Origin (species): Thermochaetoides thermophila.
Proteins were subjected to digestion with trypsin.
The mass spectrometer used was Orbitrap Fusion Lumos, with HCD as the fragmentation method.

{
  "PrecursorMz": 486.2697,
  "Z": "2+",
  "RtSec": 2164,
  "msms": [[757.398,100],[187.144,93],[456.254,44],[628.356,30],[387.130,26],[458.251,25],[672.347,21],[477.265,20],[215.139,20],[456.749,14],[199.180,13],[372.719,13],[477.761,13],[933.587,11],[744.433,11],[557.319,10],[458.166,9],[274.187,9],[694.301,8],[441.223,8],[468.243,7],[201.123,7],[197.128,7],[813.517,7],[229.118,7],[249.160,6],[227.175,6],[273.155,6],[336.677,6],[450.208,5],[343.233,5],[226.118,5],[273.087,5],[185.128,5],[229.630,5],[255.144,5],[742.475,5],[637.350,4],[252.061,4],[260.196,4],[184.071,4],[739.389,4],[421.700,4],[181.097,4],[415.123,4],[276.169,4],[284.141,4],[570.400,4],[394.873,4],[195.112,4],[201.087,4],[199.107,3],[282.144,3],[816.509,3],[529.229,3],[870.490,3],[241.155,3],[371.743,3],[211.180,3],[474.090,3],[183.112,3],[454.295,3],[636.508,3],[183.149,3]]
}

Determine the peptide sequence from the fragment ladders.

The neutral mass of the precursor (m/z 486.2697, 2+) is 970.525 Da.

Here is the y series, read from the C-terminus and starting from water plus a proton (19.018):
y(n) 458.251: +439.233 = an unassigned stretch
y(n) 557.319: +99.068 = V
y(n) 628.356: +71.037 = A
y(n) 757.398: +129.042 = E
y(n) 870.490: +113.092 = L/I
Intact peptide (MH+) less the final y ion: 101.04 = T

Combined: TLEAV[439.233 Da]. These steps give only the mass of each gap. I and L are not distinguished.

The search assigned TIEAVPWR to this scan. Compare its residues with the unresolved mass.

439.233: PWR, 439.233 by calculation
Whole peptide: calculated 970.524 Da, measured 970.525.

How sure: almost certain
Ions assigned:
187.144	a2
197.128	b2-H2O
201.087	int(EA)
215.139	b2
284.141	int(PW)
441.223	y3-NH3
458.251	y3
477.265	p-H2O^2
557.319	y4
628.356	y5
739.389	y6-H2O
757.398	y6
870.490	y7